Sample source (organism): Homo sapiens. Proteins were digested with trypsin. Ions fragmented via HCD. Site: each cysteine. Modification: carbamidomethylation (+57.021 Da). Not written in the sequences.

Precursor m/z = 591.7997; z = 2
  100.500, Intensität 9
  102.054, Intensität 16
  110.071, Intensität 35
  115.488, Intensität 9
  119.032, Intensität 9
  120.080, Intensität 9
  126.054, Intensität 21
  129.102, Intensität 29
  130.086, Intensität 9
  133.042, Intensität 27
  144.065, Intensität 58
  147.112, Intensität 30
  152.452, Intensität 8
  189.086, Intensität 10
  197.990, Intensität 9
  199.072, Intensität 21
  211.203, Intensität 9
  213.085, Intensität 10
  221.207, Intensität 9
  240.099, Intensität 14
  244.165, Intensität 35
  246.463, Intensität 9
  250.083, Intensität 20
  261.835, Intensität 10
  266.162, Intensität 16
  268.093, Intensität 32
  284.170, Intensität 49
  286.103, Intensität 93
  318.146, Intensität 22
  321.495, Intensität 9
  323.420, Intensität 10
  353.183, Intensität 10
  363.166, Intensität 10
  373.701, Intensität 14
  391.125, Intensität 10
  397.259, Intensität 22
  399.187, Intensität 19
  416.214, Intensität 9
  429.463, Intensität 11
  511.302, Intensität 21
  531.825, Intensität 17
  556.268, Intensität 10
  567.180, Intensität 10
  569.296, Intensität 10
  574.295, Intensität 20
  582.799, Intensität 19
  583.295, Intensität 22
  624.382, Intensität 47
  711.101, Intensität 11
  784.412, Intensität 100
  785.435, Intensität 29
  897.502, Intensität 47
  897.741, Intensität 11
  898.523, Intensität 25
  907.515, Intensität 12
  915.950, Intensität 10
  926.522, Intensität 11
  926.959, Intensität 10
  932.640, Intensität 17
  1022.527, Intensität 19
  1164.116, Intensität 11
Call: (ac)-ENLCLNLHK
How sure: very strong
Chemical formula: C50H83N15O16S
Calculated monoisotopic mass: 1181.5863 Da
Source protein: Apolipoprotein B-100 (APOB, P04114)
Residues: 4350-4358
Species: Homo sapiens
Stretches of unproven order: E1-N2
Peak annotations: [(147.112, "y1"), (284.170, "y2"), (397.259, "y3"), (511.302, "y4"), (624.382, "y5"), (784.412, "y6"), (897.502, "y7"), (286.103, "b2"), (399.187, "b3"), (129.102, "y1-H2O"), (130.086, "y1-NH3"), (266.162, "y2-H2O"), (268.093, "b2-H2O"), (144.065, "a1"), (582.799, "precursor-H2O^2"), (583.295, "precursor-NH3^2"), (102.054, "immonium E"), (110.071, "immonium H"), (133.042, "immonium C(cam)")]